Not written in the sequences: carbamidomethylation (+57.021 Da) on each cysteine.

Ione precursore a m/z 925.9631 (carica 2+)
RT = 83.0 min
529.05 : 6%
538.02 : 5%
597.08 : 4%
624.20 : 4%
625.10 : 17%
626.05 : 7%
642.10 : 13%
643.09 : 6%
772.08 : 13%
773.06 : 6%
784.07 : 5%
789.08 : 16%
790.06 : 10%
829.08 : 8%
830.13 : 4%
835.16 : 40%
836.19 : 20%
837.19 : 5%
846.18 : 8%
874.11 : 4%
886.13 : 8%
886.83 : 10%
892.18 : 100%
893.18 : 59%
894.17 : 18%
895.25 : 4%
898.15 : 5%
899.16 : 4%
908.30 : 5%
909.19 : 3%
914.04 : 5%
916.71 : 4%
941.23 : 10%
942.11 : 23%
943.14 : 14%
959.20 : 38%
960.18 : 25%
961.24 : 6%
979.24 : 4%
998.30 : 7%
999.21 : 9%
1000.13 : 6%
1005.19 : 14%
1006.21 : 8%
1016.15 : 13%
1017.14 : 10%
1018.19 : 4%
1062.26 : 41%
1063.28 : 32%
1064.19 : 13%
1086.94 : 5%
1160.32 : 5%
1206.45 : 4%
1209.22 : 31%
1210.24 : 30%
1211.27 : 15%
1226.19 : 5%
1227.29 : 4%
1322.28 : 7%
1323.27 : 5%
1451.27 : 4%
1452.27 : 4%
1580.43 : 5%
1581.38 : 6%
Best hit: NGVEEIFGLGPLSDFEK
Match confidence: 0.99
PTMs: none; Chemical formula: C84H127N19O28; Calculated mass: 1849.9098 Da; Mass error: +1.0 ppm; Cleavages seen: 8 of 16; Measured neutral mass: 1849.912 Da; Stretches of unproven order: N1-V3, P11-S13, D14-K17
Labelled peaks:
- 529.05: b5
- 538.02: y4
- 625.10: y5 or b6-NH3
- 642.10: b6
- 643.09: b6 isotope
- 772.08: b7-NH3
- 773.06: b7-NH3 isotope
- 789.08: b7
- 790.06: b7 isotope
- 829.08: b8-NH3
- 830.13: b8-NH3 isotope
- 835.16: y7
- 836.19: y7 isotope
- 846.18: b8
- 874.11: y8-H2O
- 892.18: y8
- 893.18: y8 isotope
- 916.71: p-H2O 2+
- 941.23: b9-H2O
- 942.11: b9-NH3
- 943.14: b9-NH3 isotope
- 959.20: b9
- 960.18: b9 isotope
- 998.30: b10-H2O
- 999.21: b10-NH3
- 1000.13: b10-NH3 isotope
- 1005.19: y9
- 1006.21: y9 isotope
- 1016.15: b10
- 1017.14: b10 isotope
- 1062.26: y10
- 1063.28: y10 isotope
- 1209.22: y11
- 1580.43: y14

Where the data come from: The peptides result from digestion with trypsin. Frag. method: CID. MS2 resolution: low (0.5 m/z tolerance).